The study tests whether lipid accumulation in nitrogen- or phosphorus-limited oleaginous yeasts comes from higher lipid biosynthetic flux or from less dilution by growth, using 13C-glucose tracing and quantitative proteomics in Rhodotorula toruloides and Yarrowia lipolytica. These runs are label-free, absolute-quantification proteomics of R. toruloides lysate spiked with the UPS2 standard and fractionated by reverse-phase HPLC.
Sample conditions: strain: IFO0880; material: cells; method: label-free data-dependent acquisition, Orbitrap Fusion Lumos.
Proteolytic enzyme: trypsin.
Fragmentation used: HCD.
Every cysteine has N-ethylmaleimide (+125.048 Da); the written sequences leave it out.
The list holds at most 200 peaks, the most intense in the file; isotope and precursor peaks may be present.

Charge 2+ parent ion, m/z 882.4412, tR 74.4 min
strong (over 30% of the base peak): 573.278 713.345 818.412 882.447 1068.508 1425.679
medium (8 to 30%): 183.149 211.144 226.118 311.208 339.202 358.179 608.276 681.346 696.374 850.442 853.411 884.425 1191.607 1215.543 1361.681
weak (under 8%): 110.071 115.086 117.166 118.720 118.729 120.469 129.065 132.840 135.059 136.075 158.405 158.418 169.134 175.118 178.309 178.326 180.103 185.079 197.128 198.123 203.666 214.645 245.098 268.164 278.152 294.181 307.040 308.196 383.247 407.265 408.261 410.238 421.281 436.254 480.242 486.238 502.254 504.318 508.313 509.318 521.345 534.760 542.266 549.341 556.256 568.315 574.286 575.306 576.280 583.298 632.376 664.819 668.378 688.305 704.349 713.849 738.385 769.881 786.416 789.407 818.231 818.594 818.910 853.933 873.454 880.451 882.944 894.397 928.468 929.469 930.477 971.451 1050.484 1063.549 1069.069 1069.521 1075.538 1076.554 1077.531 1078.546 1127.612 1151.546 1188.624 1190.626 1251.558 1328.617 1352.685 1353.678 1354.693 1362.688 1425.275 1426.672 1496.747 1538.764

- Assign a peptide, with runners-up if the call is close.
  GAPLPIM[+15.9949]PSPVDPWDR
Match confidence: 99%
Close rivals: nothing close

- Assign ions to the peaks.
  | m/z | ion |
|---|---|
| 129.065 | b2 |
| 169.134 | int. PV-CO |
| 175.118 | y1 |
| 183.149 | int. PL-CO |
| 197.128 | int. PV |
| 198.123 | a3 |
| 211.144 | int. PL |
| 226.118 | b3 |
| 308.196 | int. PLP |
| 311.208 | a4 |
| 339.202 | b4 |
| 358.179 | int. PIM[+15.9949] |
| 408.261 | a5 |
| 421.281 | int. PLPI |
| 436.254 | b5 |
| 521.345 | a6 |
| 534.760 | y9(2+) |
| 542.266 | int. PIM[+15.9949]PS |
| 549.341 | b6 |
| 556.256 | y4-NH3 |
| 568.315 | int. PLPIM[+15.9949] |
| 573.278 | y4 |
| 574.286 | y4+i |
| 576.280 | y10-CH4SO(2+) |
| 608.276 | y10(2+) |
| 632.376 | b7-CH4SO |
| 664.819 | y11(2+) |
| 668.378 | a7 |
| 681.346 | y12-CH4SO(2+) |
| 688.305 | y5 |
| 696.374 | b7 |
| 713.345 | y12(2+) |
| 713.849 | y12(2+)+i |
| 769.881 | y13(2+) |
| 786.416 | y14-CH4SO(2+) |
| 818.412 | y14(2+) |
| 818.910 | y14(2+)+i |
| 850.442 | p-CH4SO(2+) |
| 853.933 | y15(2+) |
| 880.451 | b9 |
| 882.447 | p(2+) |
| 882.944 | p(2+)+i |
| 884.425 | y7 |
| 971.451 | y8 |
| 1068.508 | y9 |
| 1069.521 | y9+i |
| 1127.612 | b12-CH4SO |
| 1151.546 | y10-CH4SO |
| 1191.607 | b12 |
| 1215.543 | y10 |
| 1328.617 | y11 |
| 1361.681 | y12-CH4SO |
| 1362.688 | y12-CH4SO+i |
| 1425.679 | y12 |
| 1426.672 | y12+i |
| 1538.764 | y13 |

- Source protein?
  RHTO0S04e05754g1_1 (RHTO0S_04e05754g, A0A061API3, Rhodotorula toruloides), residues 1815 to 1830; number of other genes with the same peptide: 1.